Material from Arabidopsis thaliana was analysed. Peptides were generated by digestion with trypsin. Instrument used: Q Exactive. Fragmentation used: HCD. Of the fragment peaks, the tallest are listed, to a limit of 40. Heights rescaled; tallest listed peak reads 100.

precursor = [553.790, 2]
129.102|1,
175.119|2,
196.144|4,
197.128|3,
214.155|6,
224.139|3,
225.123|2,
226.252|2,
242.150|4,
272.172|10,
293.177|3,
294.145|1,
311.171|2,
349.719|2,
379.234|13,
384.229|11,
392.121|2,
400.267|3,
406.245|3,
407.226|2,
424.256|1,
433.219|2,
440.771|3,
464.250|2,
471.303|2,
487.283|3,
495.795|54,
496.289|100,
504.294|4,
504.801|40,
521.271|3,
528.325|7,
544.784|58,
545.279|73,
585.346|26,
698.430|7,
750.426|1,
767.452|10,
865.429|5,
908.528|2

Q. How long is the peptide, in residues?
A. Number of residues: 10.

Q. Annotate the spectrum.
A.
| m/z | ion |
|---|---|
| 175.12 | y1 +R |
| 272.17 | y2 +P |
| 400.27 | y3 +K |
| 471.30 | y4 +A |
| 528.33 | y5 +G |
| 585.35 | y6 +G |
| 293.18 | y6 2+ |
| 698.43 | y7 +L |
| 349.72 | y7 2+ |
| 865.43 | y8 +S(+79.97) |
| 433.22 | y8 2+ |
| 242.15 | b2 +QL |
| 767.45 | y8-H3PO4 |
| 384.23 | y8-H3PO4 2+ |
| 440.77 | y9-H3PO4 2+ |
| 224.14 | b2-H2O |
| 225.12 | b2-NH3 |
| 311.17 | b3-H3PO4 |
| 392.12 | b3-NH3 |
| 424.26 | b4-H3PO4 |
| 214.16 | a2 |
| 504.80 | parent-H3PO4 2+ |
| 544.78 | parent-H2O 2+ |
| 545.28 | parent-NH3 2+ |

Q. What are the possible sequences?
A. QLS(+79.97)LGGAKPR
Probability: 99%
Close rivals: none in contention

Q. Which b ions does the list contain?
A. b2.

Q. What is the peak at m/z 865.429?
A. Assignment for m/z 865.429: y8, i.e. the last 8 residues (SLGGAKPR), charge 1+.

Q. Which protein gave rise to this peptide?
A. Transcription factor bHLH3 (BHLH3, O23487), residues 244 to 253 (not unique: other genes encoding it, 2).